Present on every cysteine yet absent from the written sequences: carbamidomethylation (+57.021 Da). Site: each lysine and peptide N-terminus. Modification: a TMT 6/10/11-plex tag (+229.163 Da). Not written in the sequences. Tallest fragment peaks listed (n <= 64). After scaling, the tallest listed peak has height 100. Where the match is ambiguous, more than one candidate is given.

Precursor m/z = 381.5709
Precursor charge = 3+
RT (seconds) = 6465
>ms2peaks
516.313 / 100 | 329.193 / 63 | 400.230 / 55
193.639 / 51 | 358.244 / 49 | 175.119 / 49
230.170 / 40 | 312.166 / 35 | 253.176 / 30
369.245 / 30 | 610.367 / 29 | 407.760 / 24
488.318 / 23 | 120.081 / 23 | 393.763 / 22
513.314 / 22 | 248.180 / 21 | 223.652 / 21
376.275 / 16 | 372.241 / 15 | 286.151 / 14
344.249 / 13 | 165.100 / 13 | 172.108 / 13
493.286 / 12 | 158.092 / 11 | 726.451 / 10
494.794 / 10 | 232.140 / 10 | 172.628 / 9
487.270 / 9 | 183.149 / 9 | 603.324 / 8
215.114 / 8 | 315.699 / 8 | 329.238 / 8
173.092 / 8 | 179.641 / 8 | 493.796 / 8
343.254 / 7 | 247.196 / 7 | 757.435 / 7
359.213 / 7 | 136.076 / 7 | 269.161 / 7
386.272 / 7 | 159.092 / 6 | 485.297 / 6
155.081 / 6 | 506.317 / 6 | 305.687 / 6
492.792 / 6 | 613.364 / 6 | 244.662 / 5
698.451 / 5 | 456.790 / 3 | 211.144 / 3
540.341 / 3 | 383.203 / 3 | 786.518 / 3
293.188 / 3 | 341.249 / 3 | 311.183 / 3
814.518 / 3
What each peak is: y(1) (175.119); y(2) (232.140); y(3) (329.193); y(3) 2+ (165.100); y(4) (400.230); y(5) (513.314); y(6) (610.367); y(6) 2+ (305.687); y(7) (757.435); b(1) (386.272); b(1) 2+ (193.639); b(3) 2+ (315.699); b(4) 2+ (372.241); b(5) (814.518); b(5) 2+ (407.760); y(1)-NH3 (158.092); y(2)-NH3 (215.114); y(3)-H2O (311.183); y(3)-NH3 (312.166); y(4)-NH3 (383.203); b(2)-NH3 (516.313); b(3)-NH3 (613.364); b(4)-NH3 (726.451); a(5) (786.518); internal PG (155.081); internal PL-CO (183.149); internal PL (211.144); imm. F (120.081); intact tag (230.170)
Call: RFPLAPGR
Chance of being right: 99%
Modifications: only the fixed ones; Monoisotopic mass: 1141.6923 Da; Matched intensity: 60%; From protein: 2-(3-amino-3-carboxypropyl)histidine synthase subunit 2 (DPH2, Q9BQC3); Position in protein: 202-209; Organism: Homo sapiens; Observed mass: 1141.691 Da

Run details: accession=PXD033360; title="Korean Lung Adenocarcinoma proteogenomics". Derived from Homo sapiens. Experimental condition: material: lung tissue; clinical group: never-smoker lung adenocarcinoma without EGFR or ALK alteration; extract: tryptic peptides, high-pH reversed-phase fraction, global proteome; fraction: 15. enzyme=trypsin. Spectra were recorded on Q Exactive using HCD fragmentation.